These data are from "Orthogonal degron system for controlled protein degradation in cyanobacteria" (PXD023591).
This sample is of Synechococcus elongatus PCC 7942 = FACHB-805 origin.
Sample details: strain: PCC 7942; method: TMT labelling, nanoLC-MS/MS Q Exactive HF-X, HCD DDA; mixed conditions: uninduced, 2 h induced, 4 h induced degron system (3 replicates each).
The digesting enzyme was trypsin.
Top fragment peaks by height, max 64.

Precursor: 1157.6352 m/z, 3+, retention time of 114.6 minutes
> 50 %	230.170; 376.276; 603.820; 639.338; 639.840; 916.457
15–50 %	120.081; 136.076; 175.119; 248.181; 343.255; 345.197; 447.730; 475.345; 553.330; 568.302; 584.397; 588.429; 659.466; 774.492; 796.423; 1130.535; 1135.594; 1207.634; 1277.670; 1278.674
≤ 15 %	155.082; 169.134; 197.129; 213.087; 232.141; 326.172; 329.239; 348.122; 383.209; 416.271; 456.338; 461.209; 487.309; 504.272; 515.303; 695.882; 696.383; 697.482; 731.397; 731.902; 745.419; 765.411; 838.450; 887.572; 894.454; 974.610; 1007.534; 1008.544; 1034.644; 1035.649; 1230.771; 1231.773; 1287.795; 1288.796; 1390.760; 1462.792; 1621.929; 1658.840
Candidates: {"[TMT6plex]-VSHPDELQAAIAEM[Oxidation]LAFDGPVFLDAIVK[TMT6plex]": "99%"}
Molecular formula: C153[13C]8H254N34[15N]2O46S; Calculated mass: 3469.8573 Da; Precursor mass error: +7.6 ppm; Bonds covered: 20 of 27; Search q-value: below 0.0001; Order taken from the database: P4-D5, E13-D18, P20-V21
Annotated peaks:
mz,ion
376.276,y1
475.345,y2
588.429,y3
659.466,y4
774.492,y5
887.572,y6
1034.644,y7
1230.771,y9
1287.795,y10
329.239,b1
416.271,b2
553.330,b3
765.411,b5
383.209,b5 2+
894.454,b6
447.730,b6 2+
1007.534,b7
504.272,b7 2+
1135.594,b8
568.302,b8 2+
603.820,b9 2+
1277.670,b10
639.338,b10 2+
1390.760,b11
695.882,b11 2+
731.397,b12 2+
155.082,internal-GP
169.134,internal-PV-CO
197.129,internal-PV
213.087,internal-PD
348.122,internal-AEM[Oxidation]
461.209,internal-IAEM[Oxidation]
120.081,Imm-F
230.170,intact tag
639.840,b10 2+ isotope
696.383,b11 2+ isotope
731.902,b12 2+ isotope
1008.544,b7 isotope
1035.649,y7 isotope
1231.773,y9 isotope
1278.674,b10 isotope
1288.796,y10 isotope